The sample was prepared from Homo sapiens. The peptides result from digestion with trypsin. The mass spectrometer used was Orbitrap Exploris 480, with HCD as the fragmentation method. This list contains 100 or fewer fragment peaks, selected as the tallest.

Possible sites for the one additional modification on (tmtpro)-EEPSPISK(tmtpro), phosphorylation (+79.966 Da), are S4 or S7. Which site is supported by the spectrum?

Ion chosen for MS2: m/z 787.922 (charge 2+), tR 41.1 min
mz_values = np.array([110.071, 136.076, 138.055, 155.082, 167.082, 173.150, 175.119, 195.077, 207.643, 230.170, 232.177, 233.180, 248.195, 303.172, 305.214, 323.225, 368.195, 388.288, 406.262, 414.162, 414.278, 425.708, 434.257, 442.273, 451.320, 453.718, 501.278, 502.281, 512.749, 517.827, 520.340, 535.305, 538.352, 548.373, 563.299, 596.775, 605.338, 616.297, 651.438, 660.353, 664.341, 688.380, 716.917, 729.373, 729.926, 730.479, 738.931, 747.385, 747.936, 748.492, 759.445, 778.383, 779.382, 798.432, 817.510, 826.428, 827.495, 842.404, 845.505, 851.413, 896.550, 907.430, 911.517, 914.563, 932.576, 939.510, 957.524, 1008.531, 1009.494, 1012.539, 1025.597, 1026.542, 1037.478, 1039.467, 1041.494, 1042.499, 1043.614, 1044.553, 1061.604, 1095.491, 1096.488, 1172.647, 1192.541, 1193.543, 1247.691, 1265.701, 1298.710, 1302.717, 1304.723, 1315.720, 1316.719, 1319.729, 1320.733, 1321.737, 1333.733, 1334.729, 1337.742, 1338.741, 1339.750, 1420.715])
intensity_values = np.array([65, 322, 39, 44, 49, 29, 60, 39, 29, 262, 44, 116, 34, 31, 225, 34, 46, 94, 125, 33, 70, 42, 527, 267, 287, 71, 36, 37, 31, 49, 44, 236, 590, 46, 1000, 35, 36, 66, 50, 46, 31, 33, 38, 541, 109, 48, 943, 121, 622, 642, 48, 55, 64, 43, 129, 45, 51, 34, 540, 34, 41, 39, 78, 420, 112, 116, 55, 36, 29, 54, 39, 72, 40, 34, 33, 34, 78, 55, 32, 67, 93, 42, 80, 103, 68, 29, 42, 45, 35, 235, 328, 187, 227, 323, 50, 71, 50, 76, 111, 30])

Judged by y2 at 538.352, y3 at 651.438 and y4 at 748.492, the fit is to S4 and not to S7. The residue carrying it is S4: (tmtpro)-EEPS(ph)PISK(tmtpro).

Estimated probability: 99%
Peak labels:
563.299	b2
738.931	precursor-H3PO4^2
748.492	y4
538.352	y2
729.373	b4-H3PO4
434.257	b1
914.563	y6-H3PO4
451.320	y1
535.305	a2
305.214	tag ion
817.510	y5-H3PO4
406.262	a1
939.510	b6-H3PO4
1043.614	y7-H3PO4
1026.542	b7-H3PO4
1012.539	y6
651.438	y3
730.479	y4-H2O
660.353	b3
826.428	b5-H3PO4
520.340	y2-H2O
1037.478	b6
1009.494	a6